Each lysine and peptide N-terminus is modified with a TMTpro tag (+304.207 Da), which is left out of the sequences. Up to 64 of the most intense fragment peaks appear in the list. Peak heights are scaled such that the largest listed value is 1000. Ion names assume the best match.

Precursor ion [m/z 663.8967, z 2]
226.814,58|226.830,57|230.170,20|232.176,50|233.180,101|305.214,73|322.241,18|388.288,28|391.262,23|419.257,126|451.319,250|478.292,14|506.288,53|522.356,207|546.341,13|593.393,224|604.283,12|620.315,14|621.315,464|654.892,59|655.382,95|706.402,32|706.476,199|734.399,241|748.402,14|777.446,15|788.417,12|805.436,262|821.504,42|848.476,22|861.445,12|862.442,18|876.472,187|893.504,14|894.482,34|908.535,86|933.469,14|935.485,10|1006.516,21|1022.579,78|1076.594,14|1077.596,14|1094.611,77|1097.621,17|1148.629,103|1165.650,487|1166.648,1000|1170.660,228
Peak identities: tag ion at 305.214, a1 at 391.262, b1 at 419.257, y1 at 451.319, a2 at 478.292, b2 at 506.288, y2 at 522.356, y3 at 593.393, b3-NH3 at 604.283, b3 at 621.315, p-H2O++ at 654.892, p-NH3++ at 655.382, a4 at 706.402, y4 at 706.476, b4 at 734.399, a5 at 777.446, b5-NH3 at 788.417, b5 at 805.436, y5 at 821.504, a6 at 848.476, b6 at 876.472, y6 at 908.535
Best hit: NSDIAAK
Assignment confidence: 99%
Competing matches: n/a
Modified residues: only the fixed ones
Chemical formula: C45[13C]14H101N11[15N]4O18
Calculated monoisotopic mass: 1325.7800 Da
Precursor error: -0.9 ppm
Share of listed intensity explained: 52%
Bond coverage: 6 of 6
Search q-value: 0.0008

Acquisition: Digestion was done with trypsin. For these measurements the instrument was Orbitrap Fusion Lumos.